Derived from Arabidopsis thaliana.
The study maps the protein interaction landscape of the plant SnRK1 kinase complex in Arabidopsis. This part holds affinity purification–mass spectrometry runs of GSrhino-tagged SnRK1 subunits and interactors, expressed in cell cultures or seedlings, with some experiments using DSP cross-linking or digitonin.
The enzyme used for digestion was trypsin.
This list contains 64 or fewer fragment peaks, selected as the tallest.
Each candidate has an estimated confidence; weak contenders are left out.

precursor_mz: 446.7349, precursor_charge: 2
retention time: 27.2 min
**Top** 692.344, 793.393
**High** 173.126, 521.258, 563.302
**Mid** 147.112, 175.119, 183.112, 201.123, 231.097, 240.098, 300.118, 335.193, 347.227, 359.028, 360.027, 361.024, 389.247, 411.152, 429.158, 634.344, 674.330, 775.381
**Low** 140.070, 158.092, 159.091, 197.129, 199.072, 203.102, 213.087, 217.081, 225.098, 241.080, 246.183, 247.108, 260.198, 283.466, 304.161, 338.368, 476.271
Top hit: VTESETVK
Estimated confidence: 0.99
Modifications: none | Precursor error: +0.4 ppm | Intensity explained: 66% | Neutral mass: 891.455 Da | Order taken from the database: none
Assignments: 147.112 [y1+] | 246.183 [y2+] | 347.227 [y3+] | 476.271 [y4+] | 563.302 [y5+] | 692.344 [y6+] | 793.393 [y7+] | 201.123 [b2+] | 674.330 [y6-H2O+] | 775.381 [y7-H2O+] | 183.112 [b2-H2O+] | 173.126 [a2+] | 199.072 [ES-H2O internal] | 203.102 [TE-CO internal] | 213.087 [TE-H2O internal] | 217.081 [ES internal] | 231.097 [TE internal]